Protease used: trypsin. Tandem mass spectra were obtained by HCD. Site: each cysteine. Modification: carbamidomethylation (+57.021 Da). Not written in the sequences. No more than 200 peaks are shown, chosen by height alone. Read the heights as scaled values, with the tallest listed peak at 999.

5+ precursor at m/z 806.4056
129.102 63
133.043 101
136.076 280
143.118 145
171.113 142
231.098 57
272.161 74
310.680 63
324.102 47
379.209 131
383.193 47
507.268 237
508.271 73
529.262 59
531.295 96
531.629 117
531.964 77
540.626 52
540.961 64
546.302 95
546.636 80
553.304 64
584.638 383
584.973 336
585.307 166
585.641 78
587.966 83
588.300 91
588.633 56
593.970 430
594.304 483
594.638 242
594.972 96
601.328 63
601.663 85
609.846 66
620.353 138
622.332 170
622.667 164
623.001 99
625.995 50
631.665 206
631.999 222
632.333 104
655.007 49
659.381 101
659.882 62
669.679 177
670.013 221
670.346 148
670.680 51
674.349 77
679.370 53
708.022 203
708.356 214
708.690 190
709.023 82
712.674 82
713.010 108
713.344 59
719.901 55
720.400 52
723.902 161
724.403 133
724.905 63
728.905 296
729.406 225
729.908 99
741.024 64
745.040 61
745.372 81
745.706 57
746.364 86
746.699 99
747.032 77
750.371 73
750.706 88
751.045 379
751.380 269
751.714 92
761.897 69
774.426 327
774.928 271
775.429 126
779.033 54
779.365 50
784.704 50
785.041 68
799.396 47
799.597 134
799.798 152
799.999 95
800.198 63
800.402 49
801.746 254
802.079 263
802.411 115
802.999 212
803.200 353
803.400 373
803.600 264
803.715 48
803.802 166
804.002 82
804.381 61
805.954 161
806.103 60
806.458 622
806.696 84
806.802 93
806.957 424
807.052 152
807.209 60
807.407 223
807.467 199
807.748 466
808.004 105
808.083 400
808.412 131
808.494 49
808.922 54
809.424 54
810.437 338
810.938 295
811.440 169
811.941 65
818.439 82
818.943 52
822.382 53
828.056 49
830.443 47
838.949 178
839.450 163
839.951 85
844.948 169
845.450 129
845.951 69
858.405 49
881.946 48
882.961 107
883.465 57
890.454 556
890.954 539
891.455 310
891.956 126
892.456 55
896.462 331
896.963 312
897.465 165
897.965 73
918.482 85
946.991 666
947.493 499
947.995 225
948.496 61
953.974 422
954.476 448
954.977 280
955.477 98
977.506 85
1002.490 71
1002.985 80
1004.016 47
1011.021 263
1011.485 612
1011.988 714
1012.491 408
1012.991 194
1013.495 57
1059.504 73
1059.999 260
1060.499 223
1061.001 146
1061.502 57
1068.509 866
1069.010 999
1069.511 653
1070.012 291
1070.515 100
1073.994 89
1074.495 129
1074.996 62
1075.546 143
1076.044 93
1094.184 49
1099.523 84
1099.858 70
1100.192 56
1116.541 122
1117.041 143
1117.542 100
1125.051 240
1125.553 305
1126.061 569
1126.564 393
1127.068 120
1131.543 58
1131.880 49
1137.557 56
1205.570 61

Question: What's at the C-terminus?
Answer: R, arginine.

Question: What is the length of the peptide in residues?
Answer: The peptide has 33 residues.

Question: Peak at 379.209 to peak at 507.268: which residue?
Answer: It works out to 128.059, which fits glutamine (Q) (residue mass 128.059).

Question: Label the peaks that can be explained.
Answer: 379.209 is y3 +GFR, 507.268 is y4 +Q, 620.353 is y5 +I, 310.680 is y5(2+), 977.506 is y8 +EDI, 553.304 is y9(2+) +K, 609.846 is y10(2+) +L, 659.381 is y11(2+) +V, 723.902 is y12(2+) +E, 774.426 is y13(2+) +T, 838.949 is y14(2+) +E, 896.462 is y15(2+) +D, 953.974 is y16(2+) +D, 1011.485 is y17(2+) +D, 1068.509 is y18(2+) +N, 712.674 is y18(3+), 1125.051 is y19(2+) +L, 750.371 is y19(3+), 803.715 is y20(3+) +C, 679.370 is b11(2+), 728.905 is b12(2+) +V, 810.437 is b13(2+) +Y, 540.626 is b13(3+), 890.454 is b14(2+) +C, 593.970 is b14(3+), 946.991 is b15(2+) +L, 631.665 is b15(3+), 1004.016 is b16(2+) +N, 669.679 is b16(3+), 708.022 is b17(3+) +D, 746.364 is b18(3+) +D, 784.704 is b19(3+) +D, 601.328 is y10-17(2+), 1002.490 is y17-18(2+), 1059.504 is y18-18(2+), 1059.999 is y18-17(2+), 1116.541 is y19-17(2+), 719.901 is b12-18(2+), 881.946 is b14-17(2+), 802.999 is parent-17(5+), 231.098 is int. ET, 324.102 is int. YC, 133.043 is imm. C(cam), 136.076 is imm. Y, 508.271 is y4+i, 540.961 is b13(3+)+i, 594.304 is b14(3+)+i, 594.638 is b14(3+)+2i, 594.972 is b14(3+)+3i, 631.999 is b15(3+)+i, 632.333 is b15(3+)+2i, 659.882 is y11(2+)+i, 670.013 is b16(3+)+i, 670.346 is b16(3+)+2i, 670.680 is b16(3+)+3i, 708.356 is b17(3+)+i, 708.690 is b17(3+)+2i, 709.023 is b17(3+)+3i, 713.010 is y18(3+)+i, 713.344 is y18(3+)+2i, 720.400 is b12-18(2+)+i, 724.403 is y12(2+)+i, 724.905 is y12(2+)+2i, 729.406 is b12(2+)+i, 729.908 is b12(2+)+2i, 746.699 is b18(3+)+i, 747.032 is b18(3+)+2i, 750.706 is y19(3+)+i, 774.928 is y13(2+)+i, 775.429 is y13(2+)+2i, 785.041 is b19(3+)+i, 803.200 is parent-17(5+)+i, 803.400 is parent-17(5+)+2i, 803.600 is parent-17(5+)+3i, 810.938 is b13(2+)+i, 811.440 is b13(2+)+2i, 811.941 is b13(2+)+3i, 839.450 is y14(2+)+i, 839.951 is y14(2+)+2i, 890.954 is b14(2+)+i, 891.455 is b14(2+)+2i, 891.956 is b14(2+)+3i, 896.963 is y15(2+)+i, 897.465 is y15(2+)+2i, 897.965 is y15(2+)+3i, 947.493 is b15(2+)+i, 947.995 is b15(2+)+2i, 948.496 is b15(2+)+3i, 954.476 is y16(2+)+i, 954.977 is y16(2+)+2i, 955.477 is y16(2+)+3i, 1002.985 is y17-18(2+)+i, 1011.988 is y17(2+)+i, 1012.491 is y17(2+)+2i, 1012.991 is y17(2+)+3i, 1060.499 is y18-17(2+)+i, 1061.001 is y18-17(2+)+2i, 1061.502 is y18-17(2+)+3i, 1069.010 is y18(2+)+i, 1069.511 is y18(2+)+2i, 1070.012 is y18(2+)+3i, 1117.041 is y19-17(2+)+i, 1117.542 is y19-17(2+)+2i, 1125.553 is y19(2+)+i, 1126.061 is y19(2+)+2i, 1126.564 is y19(2+)+3i

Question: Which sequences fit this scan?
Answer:
* (carb)-TLKKEDIQKETVYCLNDDDETEVLKEDIIQGFR - 98%

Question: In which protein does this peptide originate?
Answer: X-ray repair cross-complementing protein 5 (XRCC5, P13010), residues 283 to 315.

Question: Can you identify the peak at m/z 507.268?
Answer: The m/z 507.268 peak is y4, meaning the last 4 residues (QGFR), charge 1+.

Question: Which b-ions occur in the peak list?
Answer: b11, b12, b13, b14, b15, b16, b17, b18 and b19.

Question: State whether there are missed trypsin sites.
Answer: 4 left uncut: after K3, K4, K9 and K25.